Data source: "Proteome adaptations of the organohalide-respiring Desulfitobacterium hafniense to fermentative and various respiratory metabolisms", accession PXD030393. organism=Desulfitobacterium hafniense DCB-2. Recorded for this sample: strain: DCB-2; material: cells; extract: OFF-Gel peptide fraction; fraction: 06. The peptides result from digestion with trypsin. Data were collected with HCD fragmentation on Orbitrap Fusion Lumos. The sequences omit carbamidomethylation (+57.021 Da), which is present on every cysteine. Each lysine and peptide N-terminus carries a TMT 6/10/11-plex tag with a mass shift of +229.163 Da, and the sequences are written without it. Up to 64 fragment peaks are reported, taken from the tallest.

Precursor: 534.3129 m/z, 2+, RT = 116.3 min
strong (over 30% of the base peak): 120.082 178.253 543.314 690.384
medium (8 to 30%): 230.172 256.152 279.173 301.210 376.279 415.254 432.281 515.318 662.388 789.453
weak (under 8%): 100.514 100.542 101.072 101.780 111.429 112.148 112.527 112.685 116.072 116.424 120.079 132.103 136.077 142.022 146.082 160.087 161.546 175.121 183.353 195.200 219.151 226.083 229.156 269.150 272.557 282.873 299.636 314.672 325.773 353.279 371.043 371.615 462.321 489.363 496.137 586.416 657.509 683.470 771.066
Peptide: ANQFVFL, 50%; alternatively ANQFVFI, 50%
Mass alone cannot separate the I and L versions.
Labelled peaks (top candidate): 101.072 = immonium Q; 120.082 = immonium F; 132.103 = y1; 230.172 = tag ion; 279.173 = y2; 301.210 = b1; 415.254 = b2; 515.318 = a3; 543.314 = b3; 662.388 = a4; 690.384 = b4; 789.453 = b5